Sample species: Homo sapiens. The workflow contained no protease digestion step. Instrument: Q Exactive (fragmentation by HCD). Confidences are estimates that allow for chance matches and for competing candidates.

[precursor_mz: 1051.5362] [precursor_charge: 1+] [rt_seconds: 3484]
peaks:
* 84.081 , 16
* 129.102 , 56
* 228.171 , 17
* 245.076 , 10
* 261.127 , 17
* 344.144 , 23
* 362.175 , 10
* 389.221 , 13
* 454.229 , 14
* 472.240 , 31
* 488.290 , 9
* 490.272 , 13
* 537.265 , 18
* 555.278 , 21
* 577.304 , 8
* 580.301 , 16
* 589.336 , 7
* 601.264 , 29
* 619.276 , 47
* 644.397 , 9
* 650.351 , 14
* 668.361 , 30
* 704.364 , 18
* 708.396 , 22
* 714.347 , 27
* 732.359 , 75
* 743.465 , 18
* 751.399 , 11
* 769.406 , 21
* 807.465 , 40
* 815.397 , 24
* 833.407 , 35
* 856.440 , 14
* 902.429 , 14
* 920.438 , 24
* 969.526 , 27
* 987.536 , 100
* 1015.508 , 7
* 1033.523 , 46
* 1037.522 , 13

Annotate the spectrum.
580.301 (y5), 708.396 (y6), 807.465 (y7), 245.076 (b2), 344.144 (b3), 472.240 (b4), 619.276 (b5), 732.359 (b6), 833.407 (b7), 920.438 (b8), 644.397 (y6-CH4SO), 743.465 (y7-CH4SO), 454.229 (b4-H2O), 555.278 (b5-CH4SO), 601.264 (b5-H2O), 668.361 (b6-CH4SO), 714.347 (b6-H2O), 769.406 (b7-CH4SO), 815.397 (b7-H2O), 856.440 (b8-CH4SO), 902.429 (b8-H2O), 704.364 (a6), 987.536 (parent-CH4SO), 1033.523 (parent-H2O), 228.171 (int(VK)), 261.127 (int(M[+15.9949]I)), 362.175 (int(M[+15.9949]IT)), 389.221 (int(KM[+15.9949]I)), 488.290 (int(VKM[+15.9949]I)), 490.272 (int(KM[+15.9949]IT)), 84.081 (Imm-K-NH3)

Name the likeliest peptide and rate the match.
EDVKM[+15.9949]ITSL - confident, 99%

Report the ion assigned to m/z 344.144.
That's b3 at m/z 344.144, in other words the first 3 residues (EDV), charge 1+.

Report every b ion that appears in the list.
b2, b3, b4, b5, b6, b7 and b8.

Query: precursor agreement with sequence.
The m/z should be 1051.5340 in theory, so the error is +2.1 ppm.